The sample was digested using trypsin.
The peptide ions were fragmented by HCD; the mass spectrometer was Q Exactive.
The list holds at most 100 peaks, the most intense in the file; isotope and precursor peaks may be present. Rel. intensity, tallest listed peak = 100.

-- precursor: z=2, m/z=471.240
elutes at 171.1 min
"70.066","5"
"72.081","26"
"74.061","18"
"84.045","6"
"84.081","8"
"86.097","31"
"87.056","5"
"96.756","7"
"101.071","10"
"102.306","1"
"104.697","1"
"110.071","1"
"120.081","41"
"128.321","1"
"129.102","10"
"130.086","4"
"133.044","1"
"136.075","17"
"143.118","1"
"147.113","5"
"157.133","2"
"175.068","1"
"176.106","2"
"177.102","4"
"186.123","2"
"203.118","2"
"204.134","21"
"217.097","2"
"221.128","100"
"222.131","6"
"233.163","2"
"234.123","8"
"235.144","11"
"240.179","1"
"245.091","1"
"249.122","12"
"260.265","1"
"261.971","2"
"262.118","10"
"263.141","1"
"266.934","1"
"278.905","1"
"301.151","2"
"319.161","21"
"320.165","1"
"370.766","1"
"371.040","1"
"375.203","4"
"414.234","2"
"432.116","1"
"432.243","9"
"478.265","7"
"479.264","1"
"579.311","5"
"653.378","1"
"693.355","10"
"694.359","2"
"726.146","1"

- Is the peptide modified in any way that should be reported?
  Yes, namely deamidation on N6.

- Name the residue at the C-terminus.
  K = lysine.

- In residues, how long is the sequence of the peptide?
  A total of 8 residues.

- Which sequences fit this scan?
  TFNFLN[+0.9840]GK
Match confidence: 99%
Close rivals: none

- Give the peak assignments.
  74.061: a1+
84.081: immonium K-NH3
86.097: immonium L/I
87.056: immonium N
120.081: immonium F
129.102: y1-H2O+
130.086: y1-NH3+
147.113: y1+
186.123: y2-H2O+
204.134: y2+
221.128: a2+
222.131: a2+ M+1
234.123: internal FN-CO
249.122: b2+
262.118: internal FN
301.151: y3-H2O+
319.161: y3+
320.165: y3+ M+1
375.203: internal NFL
414.234: y4-H2O+
432.243: y4+
579.311: y5+
693.355: y6+
694.359: y6+ M+1

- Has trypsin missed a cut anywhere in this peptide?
  Zero missed sites.

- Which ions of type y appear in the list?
  y1, y2, y3, y4, y5 and y6.

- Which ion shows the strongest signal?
  The peak at m/z 221.128 is assigned to a2+, which represents the first 2 residues (TF), charge 1+, minus CO.

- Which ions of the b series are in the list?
  b2.